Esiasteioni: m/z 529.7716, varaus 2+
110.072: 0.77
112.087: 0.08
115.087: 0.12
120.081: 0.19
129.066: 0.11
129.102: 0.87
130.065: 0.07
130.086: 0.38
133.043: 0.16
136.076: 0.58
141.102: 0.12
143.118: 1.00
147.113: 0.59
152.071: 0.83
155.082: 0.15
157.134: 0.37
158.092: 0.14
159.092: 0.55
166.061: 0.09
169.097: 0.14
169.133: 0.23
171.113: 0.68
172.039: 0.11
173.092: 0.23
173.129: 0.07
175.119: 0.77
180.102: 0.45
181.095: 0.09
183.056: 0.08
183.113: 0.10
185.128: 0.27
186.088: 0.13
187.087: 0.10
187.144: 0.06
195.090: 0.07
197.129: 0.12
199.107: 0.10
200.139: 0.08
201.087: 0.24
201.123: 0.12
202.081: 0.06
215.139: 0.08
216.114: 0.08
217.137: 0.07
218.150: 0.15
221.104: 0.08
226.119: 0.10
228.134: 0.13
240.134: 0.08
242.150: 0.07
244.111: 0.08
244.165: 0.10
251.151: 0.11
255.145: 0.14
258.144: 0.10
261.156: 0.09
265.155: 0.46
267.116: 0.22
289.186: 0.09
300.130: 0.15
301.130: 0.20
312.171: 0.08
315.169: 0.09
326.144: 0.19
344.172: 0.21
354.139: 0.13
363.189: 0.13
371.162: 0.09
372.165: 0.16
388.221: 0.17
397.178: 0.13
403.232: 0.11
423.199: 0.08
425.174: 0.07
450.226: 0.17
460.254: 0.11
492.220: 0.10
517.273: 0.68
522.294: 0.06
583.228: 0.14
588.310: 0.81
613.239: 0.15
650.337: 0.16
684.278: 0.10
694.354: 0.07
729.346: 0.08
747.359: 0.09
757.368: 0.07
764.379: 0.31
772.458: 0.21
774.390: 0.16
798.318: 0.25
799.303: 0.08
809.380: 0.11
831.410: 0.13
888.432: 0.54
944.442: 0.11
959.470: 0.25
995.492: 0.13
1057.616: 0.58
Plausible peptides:
#1 VAGGWAGGNAAK [0.99]
Modified residues: none | Chemical formula: C46H71N15O14 | Monoisotopic mass: 1057.5305 Da | Matched intensity: 38% | Cleavages seen: 11 of 11 | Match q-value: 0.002 | Specificity: one end was not made by the enzyme | Order not shown by the fragments: none
Annotated peaks: {"y_1-H2O": 129.102, "y_1-NH3": 130.086, "a_2": 143.118, "y_1": 147.113, "imm W": 159.092, "b_2": 171.113, "internal AGG": 186.088, "a_3": 200.139, "y_2-NH3": 201.123, "y_2": 218.150, "b_3": 228.134, "y_3": 289.186, "internal AGGN": 300.130, "internal GGW": 301.130, "internal AGGW": 372.165, "y_4": 403.232, "y_5": 460.254, "y_6": 517.273, "y_7": 588.310, "y_8-NH3": 757.368, "y_8": 774.390, "y_9": 831.410, "y_10": 888.432, "y_11": 959.470}

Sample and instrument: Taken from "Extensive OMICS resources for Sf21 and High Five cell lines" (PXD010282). The study covers Spodoptera frugiperda and Trichoplusia ni. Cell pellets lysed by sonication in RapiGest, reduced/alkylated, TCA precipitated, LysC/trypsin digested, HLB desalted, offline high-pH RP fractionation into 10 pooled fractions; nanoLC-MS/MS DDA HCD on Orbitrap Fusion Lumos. Conditions of this sample: strain: Sf21; material: cells; extract: tryptic peptides, high pH reversed-phase prefractionated; method: MaxQuant Andromeda peak list, HCD FTMS. Cleaved with trypsin. Where isotope peaks gave a fragment's charge, it was converted to its singly charged m/z.